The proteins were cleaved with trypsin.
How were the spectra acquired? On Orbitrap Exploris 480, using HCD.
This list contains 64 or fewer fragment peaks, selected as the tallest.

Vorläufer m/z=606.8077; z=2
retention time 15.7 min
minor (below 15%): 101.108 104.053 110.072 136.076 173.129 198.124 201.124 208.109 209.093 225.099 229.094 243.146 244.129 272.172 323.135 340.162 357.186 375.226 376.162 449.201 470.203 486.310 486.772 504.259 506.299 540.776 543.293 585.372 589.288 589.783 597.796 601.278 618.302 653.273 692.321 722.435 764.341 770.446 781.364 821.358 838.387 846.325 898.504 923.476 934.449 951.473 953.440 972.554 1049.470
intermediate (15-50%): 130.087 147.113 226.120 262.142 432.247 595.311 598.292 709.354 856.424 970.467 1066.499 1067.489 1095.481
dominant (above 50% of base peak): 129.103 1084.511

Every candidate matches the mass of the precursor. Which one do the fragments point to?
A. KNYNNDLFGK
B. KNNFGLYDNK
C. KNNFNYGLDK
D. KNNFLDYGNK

C fits best.

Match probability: 0.99
Fragment annotation:
- a1, 101.108
- y1-H2O, 129.103
- y1-NH3, 130.087
- immonium Y, 136.076
- y1, 147.113
- b2-NH3, 226.120
- int NN, 229.094
- b2, 243.146
- y2-H2O, 244.129
- y2, 262.142
- b3-NH3, 340.162
- b3, 357.186
- y3, 375.226
- int NNF, 376.162
- y4, 432.247
- int YGLD, 449.201
- b4, 504.259
- y5, 595.311
- precursor-H2O++, 597.796
- precursor-NH3++, 598.292
- b5-NH3, 601.278
- b5, 618.302
- y6-NH3, 692.321
- y6, 709.354
- b6-NH3, 764.341
- b6, 781.364
- b7-NH3, 821.358
- b7, 838.387
- y7, 856.424
- a8, 923.476
- b8-NH3, 934.449
- b8, 951.473
- y8-NH3, 953.440
- y8, 970.467
- b9-NH3, 1049.470
- b9, 1066.499
- y9-NH3, 1067.489
- y9, 1084.511